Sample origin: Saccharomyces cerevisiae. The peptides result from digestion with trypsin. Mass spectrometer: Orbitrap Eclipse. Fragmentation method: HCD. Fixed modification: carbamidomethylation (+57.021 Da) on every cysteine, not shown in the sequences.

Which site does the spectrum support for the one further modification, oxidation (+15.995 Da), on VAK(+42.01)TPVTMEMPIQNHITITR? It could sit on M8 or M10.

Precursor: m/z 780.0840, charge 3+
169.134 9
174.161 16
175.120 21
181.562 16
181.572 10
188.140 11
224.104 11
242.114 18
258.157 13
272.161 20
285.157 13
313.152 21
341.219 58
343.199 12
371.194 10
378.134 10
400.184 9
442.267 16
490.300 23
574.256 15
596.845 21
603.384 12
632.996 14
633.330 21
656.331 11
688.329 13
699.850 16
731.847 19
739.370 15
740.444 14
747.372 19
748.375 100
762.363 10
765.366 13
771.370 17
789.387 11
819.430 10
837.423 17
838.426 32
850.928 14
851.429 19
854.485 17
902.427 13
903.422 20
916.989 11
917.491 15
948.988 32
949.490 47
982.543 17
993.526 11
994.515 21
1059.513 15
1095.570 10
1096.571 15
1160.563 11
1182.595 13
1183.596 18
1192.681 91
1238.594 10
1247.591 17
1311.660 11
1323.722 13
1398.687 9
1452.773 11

The modification is located at M8, i.e. VAK(+42.01)TPVTM(+15.99)EMPIQNHITITR. Putting the modification on M8 matches y11 at 1323.722 and y12 at 1452.773; putting it on M10 does not.

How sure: 0.95
Explained peaks: {"175.120": "y1", "258.157": "y2-H2O", "341.219": "b3", "343.199": "int AK(+42.01)T", "378.134": "int TM(+15.99)E", "442.267": "b4", "490.300": "y4", "574.256": "int PVTM(+15.99)E", "596.845": "y10++", "603.384": "y5", "740.444": "y6", "850.928": "y14++", "851.429": "y14++ 13C", "854.485": "y7", "916.989": "y16-CH4SO++", "917.491": "y16-CH4SO++ 13C", "948.988": "y16++", "949.490": "y16++ 13C", "982.543": "y8", "1192.681": "y10", "1323.722": "y11", "1452.773": "y12"}